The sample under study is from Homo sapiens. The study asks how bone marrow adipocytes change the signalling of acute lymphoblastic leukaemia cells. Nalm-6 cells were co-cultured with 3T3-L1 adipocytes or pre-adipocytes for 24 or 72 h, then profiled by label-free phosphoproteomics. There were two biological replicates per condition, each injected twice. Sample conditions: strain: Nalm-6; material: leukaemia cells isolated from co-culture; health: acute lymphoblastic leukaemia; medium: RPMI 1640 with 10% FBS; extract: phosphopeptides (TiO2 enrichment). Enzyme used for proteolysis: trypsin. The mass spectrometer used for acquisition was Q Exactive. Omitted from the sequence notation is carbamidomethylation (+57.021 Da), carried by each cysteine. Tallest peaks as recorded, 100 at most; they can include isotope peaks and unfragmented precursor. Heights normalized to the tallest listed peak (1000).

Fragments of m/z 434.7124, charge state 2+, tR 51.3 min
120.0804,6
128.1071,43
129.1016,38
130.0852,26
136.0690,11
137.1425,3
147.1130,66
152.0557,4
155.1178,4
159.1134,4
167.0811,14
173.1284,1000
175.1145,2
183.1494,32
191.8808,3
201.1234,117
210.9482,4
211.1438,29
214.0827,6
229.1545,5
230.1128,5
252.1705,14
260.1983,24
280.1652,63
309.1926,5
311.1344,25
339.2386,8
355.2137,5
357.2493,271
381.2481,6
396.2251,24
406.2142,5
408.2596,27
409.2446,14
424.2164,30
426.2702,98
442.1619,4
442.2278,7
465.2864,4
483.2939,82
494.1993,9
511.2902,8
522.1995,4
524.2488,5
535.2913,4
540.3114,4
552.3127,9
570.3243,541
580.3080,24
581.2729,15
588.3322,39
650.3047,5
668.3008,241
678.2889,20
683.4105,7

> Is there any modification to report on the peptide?
Yes, list phosphorylation on S5.

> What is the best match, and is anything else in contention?
SLSGS[+79.9663]PLK
How sure: very strong, 99%

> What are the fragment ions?
a2	173.13
y6-H3PO4	570.32
y3	357.25
y6	668.30
b2	201.12
y4-H3PO4	426.27
y5-H3PO4	483.29
y1	147.11
y1-H2O	129.10
int PL-CO	183.15
int PL	211.14
y1-NH3	130.09
y2	260.20
y5	581.27
y3-H2O	339.24
y7-H3PO4	683.41
y4	524.25

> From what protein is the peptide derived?
Tyrosine-protein kinase BAZ1B (BAZ1B, Q9UIG0), residues 345 to 352.

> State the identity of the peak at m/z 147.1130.
That's y1 at m/z 147.1130, in other words the last residue (K), charge 1+.

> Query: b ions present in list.
b2.